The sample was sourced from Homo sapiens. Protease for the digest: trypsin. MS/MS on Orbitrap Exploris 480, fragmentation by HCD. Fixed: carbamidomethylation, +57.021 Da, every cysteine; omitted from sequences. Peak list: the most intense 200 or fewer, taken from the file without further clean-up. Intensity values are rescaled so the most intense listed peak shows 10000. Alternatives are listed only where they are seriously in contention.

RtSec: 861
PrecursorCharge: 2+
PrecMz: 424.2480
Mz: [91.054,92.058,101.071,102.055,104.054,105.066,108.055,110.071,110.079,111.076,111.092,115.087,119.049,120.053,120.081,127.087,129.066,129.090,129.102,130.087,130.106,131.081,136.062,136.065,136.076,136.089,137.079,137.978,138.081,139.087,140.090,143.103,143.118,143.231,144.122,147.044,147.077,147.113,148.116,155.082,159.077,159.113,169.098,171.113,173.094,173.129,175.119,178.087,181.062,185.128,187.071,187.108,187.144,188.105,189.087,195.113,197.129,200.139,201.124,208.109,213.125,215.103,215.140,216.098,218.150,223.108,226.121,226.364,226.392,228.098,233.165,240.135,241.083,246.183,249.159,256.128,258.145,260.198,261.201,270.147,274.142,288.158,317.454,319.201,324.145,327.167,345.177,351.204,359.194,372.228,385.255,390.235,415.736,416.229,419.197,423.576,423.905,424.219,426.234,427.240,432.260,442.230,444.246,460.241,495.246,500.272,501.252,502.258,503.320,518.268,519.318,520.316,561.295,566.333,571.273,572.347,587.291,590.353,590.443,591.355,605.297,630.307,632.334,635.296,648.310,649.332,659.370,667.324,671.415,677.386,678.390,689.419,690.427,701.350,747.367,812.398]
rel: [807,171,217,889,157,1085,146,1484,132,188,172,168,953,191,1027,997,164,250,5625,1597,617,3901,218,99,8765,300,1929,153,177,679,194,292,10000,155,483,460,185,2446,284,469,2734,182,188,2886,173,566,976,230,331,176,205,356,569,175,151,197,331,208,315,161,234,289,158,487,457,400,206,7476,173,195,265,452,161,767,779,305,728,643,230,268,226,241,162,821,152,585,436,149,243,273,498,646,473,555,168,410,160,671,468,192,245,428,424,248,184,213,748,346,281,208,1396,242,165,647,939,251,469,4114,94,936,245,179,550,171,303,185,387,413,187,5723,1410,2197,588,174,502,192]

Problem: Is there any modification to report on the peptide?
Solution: No.

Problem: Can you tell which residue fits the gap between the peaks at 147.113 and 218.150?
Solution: The match is alanine (A): gap 71.037, residue mass 71.037.

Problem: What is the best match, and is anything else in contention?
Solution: AVSSLATAK (prob. 99%)

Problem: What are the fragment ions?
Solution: 143.118 [a2]; 677.386 [y7]; 129.102 [y1-H2O]; 590.353 [y6]; 171.113 [b2]; 147.113 [y1]; 130.087 [y1-NH3]; 678.390 [y7 iso1]; 591.355 [y6 iso1]; 319.201 [y3]; 258.145 [b3]; 390.235 [y4]; 130.106 [y1-H2O iso1]; 327.167 [b4-H2O]; 144.122 [a2 iso1]; 415.736 [prec-NH3²⁺]; 218.150 [y2]; 240.135 [b3-H2O]; 345.177 [b4]; 659.370 [y7-H2O]; 187.108 [y4-NH3²⁺]; 201.124 [y2-NH3]; 256.128 [int(VSS-H2O)]; 148.116 [y1 iso1]; 503.320 [y5]; 372.228 [y4-H2O]; 270.147 [int(SSL-H2O)]; 572.347 [y6-H2O]; 359.194 [int(SSLA)]; 288.158 [int(SSL)]; 274.142 [int(VSS)]; 200.139 [y2-H2O]

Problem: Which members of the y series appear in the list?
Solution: y1, y2, y3, y4, y5, y6 and y7.

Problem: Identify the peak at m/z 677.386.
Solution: The ion at m/z 677.386 is y7, corresponding to the last 7 residues (SSLATAK), charge 1+.

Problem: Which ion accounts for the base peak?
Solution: The ion observed at m/z 143.118 is a2. It represents the first 2 residues (AV), charge 1+, minus CO.

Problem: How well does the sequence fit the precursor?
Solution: Taking 424.2478 as the calculated m/z, the error equals +0.4 ppm.